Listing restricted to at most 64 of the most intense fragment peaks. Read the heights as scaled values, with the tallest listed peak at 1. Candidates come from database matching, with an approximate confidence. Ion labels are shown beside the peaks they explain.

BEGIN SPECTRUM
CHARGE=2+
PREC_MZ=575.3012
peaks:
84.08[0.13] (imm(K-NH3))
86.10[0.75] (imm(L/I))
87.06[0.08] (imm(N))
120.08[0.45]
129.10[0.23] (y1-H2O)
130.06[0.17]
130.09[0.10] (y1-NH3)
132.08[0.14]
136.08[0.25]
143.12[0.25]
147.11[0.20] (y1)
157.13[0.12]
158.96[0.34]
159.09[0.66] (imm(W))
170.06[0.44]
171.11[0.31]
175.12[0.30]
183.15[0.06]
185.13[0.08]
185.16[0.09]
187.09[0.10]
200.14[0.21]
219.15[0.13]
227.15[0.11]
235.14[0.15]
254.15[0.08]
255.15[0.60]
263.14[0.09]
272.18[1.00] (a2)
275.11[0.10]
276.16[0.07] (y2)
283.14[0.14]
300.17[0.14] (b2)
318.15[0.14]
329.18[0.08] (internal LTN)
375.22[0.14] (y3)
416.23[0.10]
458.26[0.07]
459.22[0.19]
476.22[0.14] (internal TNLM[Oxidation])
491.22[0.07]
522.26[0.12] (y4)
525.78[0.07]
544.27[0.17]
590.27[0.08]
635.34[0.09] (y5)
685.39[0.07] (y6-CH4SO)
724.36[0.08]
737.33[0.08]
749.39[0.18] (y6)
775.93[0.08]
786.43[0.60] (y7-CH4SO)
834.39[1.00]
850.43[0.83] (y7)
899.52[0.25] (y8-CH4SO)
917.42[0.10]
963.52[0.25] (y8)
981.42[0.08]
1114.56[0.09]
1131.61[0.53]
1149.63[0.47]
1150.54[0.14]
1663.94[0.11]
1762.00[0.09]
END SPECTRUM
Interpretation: WLTNLM[Oxidation]VEK
Reliability: 99%
Monoisotopic mass: 1148.5900 Da | Species: Candidatus Nitrosocaldus | Observed mass: 1148.588 Da | Stretches of unproven order: none

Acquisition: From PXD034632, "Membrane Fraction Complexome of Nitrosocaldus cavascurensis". Organism: Candidatus Nitrosocaldus cavascurensis. The digesting enzyme was trypsin. Run on Q Exactive HF. These are deconvoluted peaks, so an ion of higher charge, the precursor included, can appear at its 1+ m/z.